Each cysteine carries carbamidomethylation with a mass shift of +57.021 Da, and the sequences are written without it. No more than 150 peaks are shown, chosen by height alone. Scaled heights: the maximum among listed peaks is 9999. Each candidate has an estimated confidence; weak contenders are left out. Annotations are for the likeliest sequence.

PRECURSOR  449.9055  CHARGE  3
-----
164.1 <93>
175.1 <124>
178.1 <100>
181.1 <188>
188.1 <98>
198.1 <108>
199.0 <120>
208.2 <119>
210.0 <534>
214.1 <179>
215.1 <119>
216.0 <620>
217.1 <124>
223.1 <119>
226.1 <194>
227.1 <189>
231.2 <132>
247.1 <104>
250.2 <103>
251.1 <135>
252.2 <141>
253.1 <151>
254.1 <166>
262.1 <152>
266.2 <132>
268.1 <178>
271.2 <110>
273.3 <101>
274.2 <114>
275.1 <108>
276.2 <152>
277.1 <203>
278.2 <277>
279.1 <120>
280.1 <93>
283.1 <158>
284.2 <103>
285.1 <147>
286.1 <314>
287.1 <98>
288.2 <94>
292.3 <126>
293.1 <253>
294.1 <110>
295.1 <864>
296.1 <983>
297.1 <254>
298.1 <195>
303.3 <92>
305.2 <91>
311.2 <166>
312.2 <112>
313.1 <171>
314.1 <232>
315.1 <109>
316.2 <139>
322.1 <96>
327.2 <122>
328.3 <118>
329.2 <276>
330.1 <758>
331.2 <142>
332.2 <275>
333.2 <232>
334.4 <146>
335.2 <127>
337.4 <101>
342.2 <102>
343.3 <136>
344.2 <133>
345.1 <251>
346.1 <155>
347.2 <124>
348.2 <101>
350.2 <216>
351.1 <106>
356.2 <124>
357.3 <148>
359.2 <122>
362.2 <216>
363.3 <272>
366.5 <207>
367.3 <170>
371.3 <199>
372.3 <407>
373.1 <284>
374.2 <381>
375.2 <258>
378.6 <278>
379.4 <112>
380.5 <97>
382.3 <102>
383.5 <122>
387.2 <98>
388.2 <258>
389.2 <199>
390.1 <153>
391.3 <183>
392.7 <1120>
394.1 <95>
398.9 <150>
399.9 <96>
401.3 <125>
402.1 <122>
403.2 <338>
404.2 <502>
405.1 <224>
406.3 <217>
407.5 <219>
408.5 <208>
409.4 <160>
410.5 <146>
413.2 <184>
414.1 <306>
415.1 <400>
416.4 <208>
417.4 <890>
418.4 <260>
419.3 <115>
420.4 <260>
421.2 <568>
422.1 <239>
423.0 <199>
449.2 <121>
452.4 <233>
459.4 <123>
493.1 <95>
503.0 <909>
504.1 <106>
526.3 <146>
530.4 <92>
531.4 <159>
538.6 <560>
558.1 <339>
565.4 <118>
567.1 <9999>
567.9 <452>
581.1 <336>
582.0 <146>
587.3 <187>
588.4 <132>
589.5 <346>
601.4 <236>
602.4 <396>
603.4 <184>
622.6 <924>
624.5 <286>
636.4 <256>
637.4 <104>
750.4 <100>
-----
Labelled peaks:
- 602.4: y5
- 503.0: y9(2+)
- 567.1: y11(2+)
- 216.0: b2
- 603.4: y5 13C
Proposed sequence: SQGATFGPVKAER, almost certain, 99%
Mods: none; Formula: C58H94N18O19; Mass error: +0.3 ppm; Intensity explained: 28%; Cleavages seen: 3 of 12; Observed mass: 1346.695 Da; Stretches of unproven order: S1-Q2, G3-A4, T5-P8, V9-R13

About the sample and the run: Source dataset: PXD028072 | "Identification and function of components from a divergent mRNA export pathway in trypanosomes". The origin of the sample is Trypanosoma cruzi Dm28c. Experimental condition: strain: Dm28c; treatment: pull-down bait TceIF4AIII. enzyme=trypsin. Acquisition was done on LTQ Orbitrap XL ETD. Low-resolution MS/MS; allow 0.5 m/z on fragment masses.